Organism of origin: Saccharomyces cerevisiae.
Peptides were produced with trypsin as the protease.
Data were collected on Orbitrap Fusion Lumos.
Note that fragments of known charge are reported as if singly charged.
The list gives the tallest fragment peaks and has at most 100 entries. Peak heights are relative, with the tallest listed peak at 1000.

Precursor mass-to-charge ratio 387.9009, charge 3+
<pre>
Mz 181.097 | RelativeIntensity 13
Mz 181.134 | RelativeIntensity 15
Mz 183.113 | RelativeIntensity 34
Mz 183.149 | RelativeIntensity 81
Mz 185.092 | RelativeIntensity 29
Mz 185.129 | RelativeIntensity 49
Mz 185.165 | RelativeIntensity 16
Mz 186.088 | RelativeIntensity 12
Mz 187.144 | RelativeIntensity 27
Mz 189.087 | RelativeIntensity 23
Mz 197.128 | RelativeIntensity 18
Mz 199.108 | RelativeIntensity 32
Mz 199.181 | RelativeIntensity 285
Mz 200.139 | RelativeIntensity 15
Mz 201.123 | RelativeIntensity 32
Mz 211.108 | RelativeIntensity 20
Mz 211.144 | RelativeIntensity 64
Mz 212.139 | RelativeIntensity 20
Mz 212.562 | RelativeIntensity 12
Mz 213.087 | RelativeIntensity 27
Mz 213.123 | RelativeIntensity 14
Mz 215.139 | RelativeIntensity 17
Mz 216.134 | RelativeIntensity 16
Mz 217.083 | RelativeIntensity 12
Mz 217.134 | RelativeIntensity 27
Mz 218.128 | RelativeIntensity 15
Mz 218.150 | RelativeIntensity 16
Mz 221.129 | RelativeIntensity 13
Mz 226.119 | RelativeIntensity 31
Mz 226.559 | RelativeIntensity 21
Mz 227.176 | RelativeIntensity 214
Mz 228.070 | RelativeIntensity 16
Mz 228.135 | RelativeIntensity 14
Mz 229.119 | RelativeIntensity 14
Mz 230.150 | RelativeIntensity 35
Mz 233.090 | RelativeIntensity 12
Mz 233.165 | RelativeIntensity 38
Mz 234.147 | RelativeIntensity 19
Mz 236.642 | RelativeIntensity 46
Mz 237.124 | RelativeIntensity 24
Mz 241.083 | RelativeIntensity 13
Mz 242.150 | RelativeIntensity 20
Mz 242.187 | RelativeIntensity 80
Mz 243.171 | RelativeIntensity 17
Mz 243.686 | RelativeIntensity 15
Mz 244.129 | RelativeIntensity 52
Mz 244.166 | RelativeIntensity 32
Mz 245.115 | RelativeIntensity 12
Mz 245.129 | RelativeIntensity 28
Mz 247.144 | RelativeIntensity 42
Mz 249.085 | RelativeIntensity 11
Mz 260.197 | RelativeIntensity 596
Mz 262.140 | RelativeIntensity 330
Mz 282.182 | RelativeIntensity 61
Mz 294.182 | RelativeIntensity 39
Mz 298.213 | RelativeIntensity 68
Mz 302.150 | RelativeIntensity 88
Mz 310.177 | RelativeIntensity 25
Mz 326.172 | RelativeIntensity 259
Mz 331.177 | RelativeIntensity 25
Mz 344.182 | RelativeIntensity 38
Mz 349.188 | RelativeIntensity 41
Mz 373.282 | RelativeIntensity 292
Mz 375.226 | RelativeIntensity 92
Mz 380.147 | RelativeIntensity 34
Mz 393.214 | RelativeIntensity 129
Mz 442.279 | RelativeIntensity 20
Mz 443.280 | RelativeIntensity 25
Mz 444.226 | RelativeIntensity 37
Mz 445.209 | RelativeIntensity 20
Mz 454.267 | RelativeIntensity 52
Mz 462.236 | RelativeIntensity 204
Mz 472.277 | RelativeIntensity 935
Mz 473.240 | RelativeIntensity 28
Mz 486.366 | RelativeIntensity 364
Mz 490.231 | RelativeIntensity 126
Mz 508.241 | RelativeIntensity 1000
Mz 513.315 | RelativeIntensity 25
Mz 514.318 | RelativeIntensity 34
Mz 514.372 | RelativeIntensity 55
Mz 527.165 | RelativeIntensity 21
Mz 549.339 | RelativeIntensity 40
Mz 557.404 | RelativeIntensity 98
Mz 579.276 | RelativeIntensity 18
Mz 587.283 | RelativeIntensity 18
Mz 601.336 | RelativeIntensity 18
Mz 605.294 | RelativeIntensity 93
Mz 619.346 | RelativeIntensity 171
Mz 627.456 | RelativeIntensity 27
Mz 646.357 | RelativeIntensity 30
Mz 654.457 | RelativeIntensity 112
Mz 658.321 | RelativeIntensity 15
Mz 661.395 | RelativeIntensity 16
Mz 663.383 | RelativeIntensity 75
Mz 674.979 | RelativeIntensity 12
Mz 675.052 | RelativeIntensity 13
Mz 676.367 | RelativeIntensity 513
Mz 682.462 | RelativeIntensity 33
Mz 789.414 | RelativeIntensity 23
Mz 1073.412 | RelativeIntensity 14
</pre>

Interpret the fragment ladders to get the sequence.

Precursor record: m/z 387.9009 | charge 3+ | neutral mass 1160.681 Da.

y series | from C-terminus | start H2O + H+ (19.018):
y2 260.197: +241.179 = a gap consistent with K + L/I
y3 373.282: +113.085 = L/I
y4 486.366: +113.084 = L/I
y5 557.404: +71.038 = A
y6 654.457: +97.053 = P
Intact peptide (MH+) less the final y ion: 507.23 = a stretch of undetermined residues

Reading the b ions from the N-terminus, with a proton (1.007) as the start:
b2 230.150: +229.143 = a gap consistent with K + T
b3 393.214: +163.064 = Y
b4 508.241: +115.027 = D
b5 605.294: +97.053 = P
b7 789.414: +184.120 = a gap consistent with A + L/I
Taking water and the last b ion from MH+ leaves 354.26 = a stretch of undetermined residues

Result: <gap 229.143>YDPALL<gap 241.179>, incomplete where a mass is shown. Any L could be I.

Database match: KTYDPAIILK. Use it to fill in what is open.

KT weighs 229.143, for the gap of 229.143.
LK weighs 241.179, for the gap of 241.179.
Total: 1160.681 Da calculated, 1160.681 Da from the precursor.

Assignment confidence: 0.99
Fragment ions:
- y3++, 187.14
- b2-H2O+, 212.14
- b2-NH3+, 213.12
- b2+, 230.15
- y2-H2O+, 242.19
- y2-NH3+, 243.17
- y4++, 243.69
- y2+, 260.20
- internal PAI, 282.18
- internal AII, 298.21
- y3+, 373.28
- internal TYD, 380.15
- b3+, 393.21
- y4+, 486.37
- b4-H2O+, 490.23
- b4+, 508.24
- y5+, 557.40
- b5-H2O+, 587.28
- b5+, 605.29
- y6+, 654.46
- b6-H2O+, 658.32
- b7+, 789.41